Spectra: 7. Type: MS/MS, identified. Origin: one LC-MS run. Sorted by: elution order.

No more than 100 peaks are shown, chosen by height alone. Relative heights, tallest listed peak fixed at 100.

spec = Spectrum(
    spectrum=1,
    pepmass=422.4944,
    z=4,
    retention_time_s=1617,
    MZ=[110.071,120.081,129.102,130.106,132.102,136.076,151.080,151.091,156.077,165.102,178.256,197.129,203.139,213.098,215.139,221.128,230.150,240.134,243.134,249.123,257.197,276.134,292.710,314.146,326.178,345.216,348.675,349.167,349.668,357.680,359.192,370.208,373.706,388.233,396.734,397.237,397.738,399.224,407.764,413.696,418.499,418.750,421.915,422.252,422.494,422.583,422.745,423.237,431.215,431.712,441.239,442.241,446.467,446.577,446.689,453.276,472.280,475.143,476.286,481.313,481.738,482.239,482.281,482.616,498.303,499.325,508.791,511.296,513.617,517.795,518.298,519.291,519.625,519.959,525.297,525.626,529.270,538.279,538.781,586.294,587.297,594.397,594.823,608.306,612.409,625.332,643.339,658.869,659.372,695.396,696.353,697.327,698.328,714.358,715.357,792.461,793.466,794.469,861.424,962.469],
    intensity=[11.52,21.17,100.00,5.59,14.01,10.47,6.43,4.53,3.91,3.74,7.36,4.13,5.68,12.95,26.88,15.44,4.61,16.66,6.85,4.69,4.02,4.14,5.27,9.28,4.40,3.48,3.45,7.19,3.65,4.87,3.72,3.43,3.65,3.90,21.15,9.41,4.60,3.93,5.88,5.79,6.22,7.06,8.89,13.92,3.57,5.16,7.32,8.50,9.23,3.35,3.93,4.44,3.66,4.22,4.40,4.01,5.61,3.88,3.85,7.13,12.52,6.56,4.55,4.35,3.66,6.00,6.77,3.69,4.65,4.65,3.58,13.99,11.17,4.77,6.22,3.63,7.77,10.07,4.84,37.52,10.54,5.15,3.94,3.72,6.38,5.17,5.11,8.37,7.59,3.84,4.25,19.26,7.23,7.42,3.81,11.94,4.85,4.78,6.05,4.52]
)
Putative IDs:
1) IEKKILTFQGSKTHG [99%]
PTMs: none | Chemical formula: C76H127N21O22 | Protein: Neuronal cell adhesion molecule (NRCAM, Q92823)
Annotation:
m/z 213.098: y2
m/z 314.146: y3
m/z 442.241: y4
m/z 529.270: y5
m/z 586.294: y6
m/z 714.358: y7
m/z 357.680: y7++
m/z 861.424: y8
m/z 431.215: y8++
m/z 962.469: y9
m/z 481.738: y9++
m/z 538.279: y10++
m/z 359.192: y10+++
m/z 594.823: y11++
m/z 658.869: y12++
m/z 482.281: y13+++
m/z 525.297: y14+++
m/z 243.134: b2
m/z 499.325: b4
m/z 612.409: b5
m/z 697.327: y7-NH3
m/z 348.675: y7-H2O++
m/z 349.167: y7-NH3++
m/z 481.313: b4-H2O
m/z 594.397: b5-H2O
m/z 215.139: a2
m/z 422.494: precursor++++
m/z 110.071: H immonium
m/z 120.081: F immonium
m/z 349.668: y7-NH3++ isotope
m/z 482.239: y9++ isotope
m/z 482.616: y13+++ isotope
m/z 538.781: y10++ isotope
m/z 587.297: y6 isotope
m/z 659.372: y12++ isotope
m/z 698.328: y7-NH3 isotope
m/z 715.357: y7 isotope

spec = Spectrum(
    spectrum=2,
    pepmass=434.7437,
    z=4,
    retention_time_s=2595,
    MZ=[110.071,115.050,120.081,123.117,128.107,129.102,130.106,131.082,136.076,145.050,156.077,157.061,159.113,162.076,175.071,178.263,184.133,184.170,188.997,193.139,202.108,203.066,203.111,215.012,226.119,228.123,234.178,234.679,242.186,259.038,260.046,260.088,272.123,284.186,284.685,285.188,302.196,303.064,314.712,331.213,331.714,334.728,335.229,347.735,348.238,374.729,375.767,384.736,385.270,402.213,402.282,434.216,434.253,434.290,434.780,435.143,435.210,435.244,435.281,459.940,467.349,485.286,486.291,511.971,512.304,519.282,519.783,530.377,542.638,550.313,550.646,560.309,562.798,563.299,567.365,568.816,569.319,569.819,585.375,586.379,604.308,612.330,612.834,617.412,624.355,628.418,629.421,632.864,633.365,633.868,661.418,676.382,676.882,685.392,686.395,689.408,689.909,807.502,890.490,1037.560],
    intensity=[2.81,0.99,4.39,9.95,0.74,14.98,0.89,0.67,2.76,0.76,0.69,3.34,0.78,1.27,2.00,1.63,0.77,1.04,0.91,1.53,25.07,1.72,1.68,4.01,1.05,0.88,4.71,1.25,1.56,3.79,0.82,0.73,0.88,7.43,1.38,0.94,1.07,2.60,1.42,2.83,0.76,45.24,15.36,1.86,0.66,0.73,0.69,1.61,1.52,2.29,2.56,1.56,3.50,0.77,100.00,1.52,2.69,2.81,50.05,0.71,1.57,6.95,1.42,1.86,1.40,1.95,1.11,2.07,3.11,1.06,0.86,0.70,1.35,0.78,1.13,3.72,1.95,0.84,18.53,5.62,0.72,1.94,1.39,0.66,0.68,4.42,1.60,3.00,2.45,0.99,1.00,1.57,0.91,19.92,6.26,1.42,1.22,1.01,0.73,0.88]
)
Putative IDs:
1) SDGVIKVFNDMKVRK [90%]
PTMs: none | Chemical formula: C76H130N22O22S | Protein: Cofilin-1 (CFL1, P23528)
Annotation:
m/z 402.282: y3
m/z 530.377: y4
m/z 661.418: y5
m/z 331.213: y5++
m/z 890.490: y7
m/z 1037.560: y8
m/z 519.282: y8++
m/z 568.816: y9++
m/z 632.864: y10++
m/z 689.408: y11++
m/z 459.940: y11+++
m/z 511.971: y13+++
m/z 550.313: y14+++
m/z 203.066: b2
m/z 260.088: b3
m/z 129.102: y1-H2O
m/z 624.355: y10-NH3++
m/z 175.071: a2
m/z 120.081: F immonium
m/z 130.106: y1-H2O isotope
m/z 331.714: y5++ isotope
m/z 512.304: y13+++ isotope
m/z 519.783: y8++ isotope
m/z 550.646: y14+++ isotope
m/z 569.319: y9++ isotope
m/z 569.819: y9++ 2nd isotope
m/z 633.365: y10++ isotope
m/z 633.868: y10++ 2nd isotope
m/z 689.909: y11++ isotope

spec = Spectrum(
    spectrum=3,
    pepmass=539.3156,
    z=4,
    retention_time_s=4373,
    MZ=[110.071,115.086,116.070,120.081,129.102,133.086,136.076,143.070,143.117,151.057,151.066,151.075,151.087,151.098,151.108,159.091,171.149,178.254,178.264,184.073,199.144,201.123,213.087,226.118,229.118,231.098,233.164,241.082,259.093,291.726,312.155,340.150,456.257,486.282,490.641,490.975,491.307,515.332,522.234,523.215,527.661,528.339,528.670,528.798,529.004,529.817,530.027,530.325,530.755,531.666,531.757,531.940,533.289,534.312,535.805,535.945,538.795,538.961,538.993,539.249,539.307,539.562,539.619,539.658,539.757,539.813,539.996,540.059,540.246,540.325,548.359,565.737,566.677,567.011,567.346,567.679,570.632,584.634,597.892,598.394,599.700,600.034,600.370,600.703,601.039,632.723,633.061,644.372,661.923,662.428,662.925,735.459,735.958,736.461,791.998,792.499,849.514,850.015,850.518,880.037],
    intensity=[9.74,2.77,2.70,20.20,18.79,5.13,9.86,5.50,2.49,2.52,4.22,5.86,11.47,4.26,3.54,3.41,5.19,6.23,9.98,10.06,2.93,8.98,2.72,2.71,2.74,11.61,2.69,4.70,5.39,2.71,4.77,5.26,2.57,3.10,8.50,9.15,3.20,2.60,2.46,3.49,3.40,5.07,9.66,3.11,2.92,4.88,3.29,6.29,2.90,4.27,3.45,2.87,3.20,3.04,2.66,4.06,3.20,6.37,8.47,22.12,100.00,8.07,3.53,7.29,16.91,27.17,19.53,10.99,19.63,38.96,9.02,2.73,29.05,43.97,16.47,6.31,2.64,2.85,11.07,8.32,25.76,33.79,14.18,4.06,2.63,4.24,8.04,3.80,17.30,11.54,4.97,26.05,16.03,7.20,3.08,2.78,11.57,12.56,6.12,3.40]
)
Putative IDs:
1) EEVVDIFQVVKALRKARPG [99%]
PTMs: none | Chemical formula: C97H164N28O27 | Protein: Receptor-type tyrosine-protein phosphatase C (PTPRC, P08575)
Annotation:
m/z 548.359: y10++
m/z 597.892: y11++
m/z 661.923: y12++
m/z 735.459: y13++
m/z 490.641: y13+++
m/z 791.998: y14++
m/z 528.339: y14+++
m/z 849.514: y15++
m/z 566.677: y15+++
m/z 599.700: y16+++
m/z 632.723: y17+++
m/z 259.093: b2
m/z 241.082: b2-H2O
m/z 340.150: b3-H2O
m/z 231.098: a2
m/z 120.081: F immonium
m/z 490.975: y13+++ isotope
m/z 491.307: y13+++ 2nd isotope
m/z 528.670: y14+++ isotope
m/z 529.004: y14+++ 2nd isotope
m/z 567.011: y15+++ isotope
m/z 567.346: y15+++ 2nd isotope
m/z 567.679: y15+++ 3rd isotope
m/z 598.394: y11++ isotope
m/z 600.034: y16+++ isotope
m/z 600.370: y16+++ 2nd isotope
m/z 600.703: y16+++ 3rd isotope
m/z 633.061: y17+++ isotope
m/z 662.428: y12++ isotope
m/z 662.925: y12++ 2nd isotope
m/z 735.958: y13++ isotope
m/z 736.461: y13++ 2nd isotope
m/z 792.499: y14++ isotope
m/z 850.015: y15++ isotope
m/z 850.518: y15++ 2nd isotope

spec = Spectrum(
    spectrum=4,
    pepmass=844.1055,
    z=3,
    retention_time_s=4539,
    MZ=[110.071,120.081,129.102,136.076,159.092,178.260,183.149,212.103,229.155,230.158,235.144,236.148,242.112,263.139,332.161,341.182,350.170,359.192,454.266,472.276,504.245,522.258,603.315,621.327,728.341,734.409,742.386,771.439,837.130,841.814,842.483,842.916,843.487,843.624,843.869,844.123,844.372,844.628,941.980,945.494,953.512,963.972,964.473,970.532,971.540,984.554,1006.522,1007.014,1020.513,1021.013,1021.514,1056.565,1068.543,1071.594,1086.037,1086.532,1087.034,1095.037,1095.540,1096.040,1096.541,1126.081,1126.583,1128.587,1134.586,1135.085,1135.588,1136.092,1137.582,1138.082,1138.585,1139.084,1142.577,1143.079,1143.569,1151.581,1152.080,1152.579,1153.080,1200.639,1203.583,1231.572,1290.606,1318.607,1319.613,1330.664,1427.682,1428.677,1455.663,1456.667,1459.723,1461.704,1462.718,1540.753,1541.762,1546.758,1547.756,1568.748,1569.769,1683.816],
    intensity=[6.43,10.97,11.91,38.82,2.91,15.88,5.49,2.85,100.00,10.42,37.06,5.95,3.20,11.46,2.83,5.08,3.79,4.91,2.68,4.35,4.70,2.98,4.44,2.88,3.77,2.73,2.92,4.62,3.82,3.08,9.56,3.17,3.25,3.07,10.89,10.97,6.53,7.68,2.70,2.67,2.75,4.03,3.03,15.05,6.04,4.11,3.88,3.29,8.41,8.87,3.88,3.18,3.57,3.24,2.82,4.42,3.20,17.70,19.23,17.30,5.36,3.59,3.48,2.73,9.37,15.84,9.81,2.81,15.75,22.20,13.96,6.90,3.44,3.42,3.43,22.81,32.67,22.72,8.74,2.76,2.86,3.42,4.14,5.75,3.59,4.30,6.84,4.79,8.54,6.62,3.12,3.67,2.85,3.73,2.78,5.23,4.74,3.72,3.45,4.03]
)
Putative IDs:
1) YVSATVILHSGSDMVQAERSGIPI [99%]
PTMs: none | Chemical formula: C110H180N30O36S | Protein: Complement C3 (C3, P01024)
Annotation:
m/z 229.155: y2
m/z 771.439: y7
m/z 842.483: y8
m/z 970.532: y9
m/z 1200.639: y11
m/z 1459.723: y14
m/z 1546.758: y15
m/z 1683.816: y16
m/z 1134.586: y22++
m/z 263.139: b2
m/z 350.170: b3
m/z 522.258: b5
m/z 621.327: b6
m/z 734.409: b7
m/z 984.554: b9
m/z 1071.594: b10
m/z 1330.664: b13
m/z 1461.704: b14
m/z 1095.037: b21++
m/z 1151.581: b22++
m/z 953.512: y9-NH3
m/z 1126.081: y22-NH3++
m/z 332.161: b3-H2O
m/z 504.245: b5-H2O
m/z 603.315: b6-H2O
m/z 1086.037: b21-H2O++
m/z 1086.532: b21-NH3++
m/z 1142.577: b22-H2O++
m/z 235.144: a2
m/z 359.192: internal-VSAT
m/z 110.071: H immonium
m/z 136.076: Y immonium
m/z 230.158: y2 isotope
m/z 236.148: a2 isotope
m/z 843.487: y8 isotope
m/z 971.540: y9 isotope
m/z 1087.034: b21-NH3++ isotope
m/z 1095.540: b21++ isotope
m/z 1096.040: b21++ 2nd isotope
m/z 1096.541: b21++ 3rd isotope
m/z 1126.583: y22-NH3++ isotope
m/z 1135.085: y22++ isotope
m/z 1135.588: y22++ 2nd isotope
m/z 1136.092: y22++ 3rd isotope
m/z 1143.079: b22-H2O++ isotope
m/z 1152.080: b22++ isotope
m/z 1152.579: b22++ 2nd isotope
m/z 1153.080: b22++ 3rd isotope
m/z 1462.718: b14 isotope
m/z 1547.756: y15 isotope

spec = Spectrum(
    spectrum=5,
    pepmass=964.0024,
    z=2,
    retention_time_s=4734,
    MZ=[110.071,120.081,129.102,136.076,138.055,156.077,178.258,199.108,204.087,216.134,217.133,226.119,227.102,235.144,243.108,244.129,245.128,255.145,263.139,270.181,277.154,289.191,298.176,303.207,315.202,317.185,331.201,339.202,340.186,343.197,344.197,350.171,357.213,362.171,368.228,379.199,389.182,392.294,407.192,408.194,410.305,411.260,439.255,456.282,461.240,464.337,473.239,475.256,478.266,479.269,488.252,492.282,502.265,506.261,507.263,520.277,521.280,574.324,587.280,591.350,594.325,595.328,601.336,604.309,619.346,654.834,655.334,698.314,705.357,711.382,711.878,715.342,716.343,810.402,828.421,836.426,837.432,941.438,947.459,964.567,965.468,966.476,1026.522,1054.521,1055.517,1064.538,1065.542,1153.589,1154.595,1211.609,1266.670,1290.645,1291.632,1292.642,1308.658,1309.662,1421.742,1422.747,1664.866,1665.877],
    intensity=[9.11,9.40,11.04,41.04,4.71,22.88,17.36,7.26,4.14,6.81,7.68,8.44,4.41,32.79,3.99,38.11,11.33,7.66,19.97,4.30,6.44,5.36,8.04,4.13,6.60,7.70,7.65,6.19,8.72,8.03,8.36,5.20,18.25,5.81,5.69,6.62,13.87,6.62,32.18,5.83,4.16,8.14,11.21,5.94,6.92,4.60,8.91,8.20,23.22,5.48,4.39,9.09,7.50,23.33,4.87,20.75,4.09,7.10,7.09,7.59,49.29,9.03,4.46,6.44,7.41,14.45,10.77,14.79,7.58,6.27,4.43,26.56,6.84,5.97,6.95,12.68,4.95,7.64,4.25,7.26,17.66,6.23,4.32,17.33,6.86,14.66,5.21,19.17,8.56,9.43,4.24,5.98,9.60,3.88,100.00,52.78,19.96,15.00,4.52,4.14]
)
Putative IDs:
1) YVSGVLPFVENQPELVH [99%]
PTMs: none | Chemical formula: C90H135N21O26 | Protein: Ankyrin repeat domain-containing protein 46 (ANKRD46, Q86W74)
Annotation:
m/z 156.077: y1
m/z 255.145: y2
m/z 368.228: y3
m/z 594.325: y5
m/z 836.426: y7
m/z 1064.538: y9
m/z 1211.609: y10
m/z 1308.658: y11
m/z 654.834: y11++
m/z 1421.742: y12
m/z 1664.866: y15
m/z 263.139: b2
m/z 350.171: b3
m/z 407.192: b4
m/z 506.261: b5
m/z 619.346: b6
m/z 705.357: y6-NH3
m/z 947.459: y8-H2O
m/z 1290.645: y11-H2O
m/z 1291.632: y11-NH3
m/z 245.128: b2-H2O
m/z 389.182: b4-H2O
m/z 488.252: b5-H2O
m/z 601.336: b6-H2O
m/z 235.144: a2
m/z 379.199: a4
m/z 478.266: a5
m/z 591.350: a6
m/z 199.108: internal-PE-CO
m/z 226.119: internal-QP
m/z 227.102: internal-PE
m/z 243.108: internal-NQ
m/z 244.129: internal-VSG
m/z 270.181: internal-GVL
m/z 340.186: internal-PEL
m/z 343.197: internal-VSGV
m/z 344.197: internal-PFV
m/z 357.213: internal-SGVL
m/z 439.255: internal-PELV
m/z 473.239: internal-PFVE
m/z 587.280: internal-PFVEN
m/z 715.342: internal-PFVENQ
m/z 110.071: H immonium
m/z 120.081: F immonium
m/z 136.076: Y immonium
m/z 408.194: b4 isotope
m/z 479.269: a5 isotope
m/z 507.263: b5 isotope
m/z 595.328: y5 isotope
m/z 655.334: y11++ isotope
m/z 716.343: internal-PFVENQ isotope
m/z 837.432: y7 isotope
m/z 1065.542: y9 isotope
m/z 1292.642: y11-NH3 isotope
m/z 1309.662: y11 isotope
m/z 1422.747: y12 isotope
m/z 1665.877: y15 isotope

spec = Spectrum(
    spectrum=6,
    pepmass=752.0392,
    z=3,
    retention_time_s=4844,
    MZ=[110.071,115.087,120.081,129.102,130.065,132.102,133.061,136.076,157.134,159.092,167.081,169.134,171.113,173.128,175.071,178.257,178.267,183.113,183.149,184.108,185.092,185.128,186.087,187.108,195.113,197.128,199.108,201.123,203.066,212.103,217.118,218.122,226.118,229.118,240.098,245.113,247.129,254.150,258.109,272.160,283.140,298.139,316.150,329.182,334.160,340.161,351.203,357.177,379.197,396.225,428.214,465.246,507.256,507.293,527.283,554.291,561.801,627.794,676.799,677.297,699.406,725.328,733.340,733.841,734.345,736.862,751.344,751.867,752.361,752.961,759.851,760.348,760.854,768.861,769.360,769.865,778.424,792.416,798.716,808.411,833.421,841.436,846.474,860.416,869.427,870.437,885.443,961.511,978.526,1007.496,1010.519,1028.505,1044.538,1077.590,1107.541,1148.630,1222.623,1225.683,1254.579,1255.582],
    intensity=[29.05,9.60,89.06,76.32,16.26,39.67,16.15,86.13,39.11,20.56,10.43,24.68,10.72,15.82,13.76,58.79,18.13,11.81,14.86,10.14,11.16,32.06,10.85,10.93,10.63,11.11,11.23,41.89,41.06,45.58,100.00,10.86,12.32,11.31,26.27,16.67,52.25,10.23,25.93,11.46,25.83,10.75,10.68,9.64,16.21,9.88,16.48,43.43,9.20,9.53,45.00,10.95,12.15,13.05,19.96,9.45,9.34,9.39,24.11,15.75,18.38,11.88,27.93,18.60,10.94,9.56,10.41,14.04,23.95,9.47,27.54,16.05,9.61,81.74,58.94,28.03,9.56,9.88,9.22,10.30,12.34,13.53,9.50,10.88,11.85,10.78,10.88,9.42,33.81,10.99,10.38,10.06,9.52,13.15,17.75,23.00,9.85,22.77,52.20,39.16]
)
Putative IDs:
1) ALTNAVAHVDDM(+15.99)PNALSALSDL [90%]
PTMs: oxidation on M12 | Chemical formula: C95H156N26O35S | Protein: Hemoglobin subunit alpha (HBA1, P69905)
Annotation:
m/z 132.102: y1
m/z 247.129: y2
m/z 334.160: y3
m/z 185.128: b2
m/z 778.424: b8
m/z 1107.541: b11
m/z 1254.579: b12
m/z 627.794: b12++
m/z 733.340: b14++
m/z 768.861: b15++
m/z 229.118: y2-H2O
m/z 316.150: y3-H2O
m/z 759.851: b15-H2O++
m/z 157.134: a2
m/z 254.150: internal-ALS-H2O
m/z 272.160: internal-ALS
m/z 283.140: internal-PNA
m/z 329.182: internal-LTN
m/z 396.225: internal-PNAL
m/z 554.291: internal-PNALSA
m/z 110.071: H immonium
m/z 733.841: b14++ isotope
m/z 734.345: b14++ 2nd isotope
m/z 760.348: b15-H2O++ isotope
m/z 760.854: b15-H2O++ 2nd isotope
m/z 769.360: b15++ isotope
m/z 769.865: b15++ 2nd isotope
m/z 1255.582: b12 isotope

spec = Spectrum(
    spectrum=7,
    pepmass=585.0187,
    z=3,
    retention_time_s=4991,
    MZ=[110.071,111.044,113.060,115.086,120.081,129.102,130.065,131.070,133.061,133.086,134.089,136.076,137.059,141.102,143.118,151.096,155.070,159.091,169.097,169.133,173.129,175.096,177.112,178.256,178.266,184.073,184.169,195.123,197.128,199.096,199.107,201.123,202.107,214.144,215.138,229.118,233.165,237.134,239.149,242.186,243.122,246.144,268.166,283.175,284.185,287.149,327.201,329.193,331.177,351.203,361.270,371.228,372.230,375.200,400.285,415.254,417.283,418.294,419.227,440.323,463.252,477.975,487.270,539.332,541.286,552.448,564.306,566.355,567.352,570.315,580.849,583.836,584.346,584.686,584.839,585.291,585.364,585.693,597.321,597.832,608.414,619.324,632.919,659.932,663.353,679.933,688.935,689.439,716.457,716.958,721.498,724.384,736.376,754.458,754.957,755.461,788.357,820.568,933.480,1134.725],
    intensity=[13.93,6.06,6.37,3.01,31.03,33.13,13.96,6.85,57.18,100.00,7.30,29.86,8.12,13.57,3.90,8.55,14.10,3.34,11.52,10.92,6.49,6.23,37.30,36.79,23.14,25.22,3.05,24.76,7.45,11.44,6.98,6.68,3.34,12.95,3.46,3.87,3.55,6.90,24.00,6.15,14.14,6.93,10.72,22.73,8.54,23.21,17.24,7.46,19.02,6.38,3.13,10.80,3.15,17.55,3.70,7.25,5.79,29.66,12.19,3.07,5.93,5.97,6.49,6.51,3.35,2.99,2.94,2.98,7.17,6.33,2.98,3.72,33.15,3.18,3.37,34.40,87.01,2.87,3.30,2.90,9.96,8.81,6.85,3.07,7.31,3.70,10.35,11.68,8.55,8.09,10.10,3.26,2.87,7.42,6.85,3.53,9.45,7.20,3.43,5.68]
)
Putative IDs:
1) APVLKVIVNSLKNMIN [99%]
PTMs: none | Chemical formula: C79H141N21O21S | Protein: Acid ceramidase (ASAH1, Q13510)
Annotation:
m/z 133.061: y1
m/z 246.144: y2
m/z 619.324: y5
m/z 933.480: y8
m/z 169.097: b2
m/z 268.166: b3
m/z 608.414: b6
m/z 721.498: b7
m/z 820.568: b8
m/z 1134.725: b11
m/z 688.935: b13++
m/z 754.458: b14++
m/z 229.118: y2-NH3
m/z 679.933: b13-H2O++
m/z 141.102: a2
m/z 689.439: b13++ isotope
m/z 754.957: b14++ isotope
m/z 755.461: b14++ 2nd isotope

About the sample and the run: Species: Homo sapiens. Sample conditions: material: brain tumor tissue; clinical group: medulloblastoma; extract: HLA class II immunoprecipitation (Tü39 and L243). No enzymatic digestion preceded the measurement of these peptides. The spectra come from Orbitrap Fusion Lumos, and fragmentation was by HCD.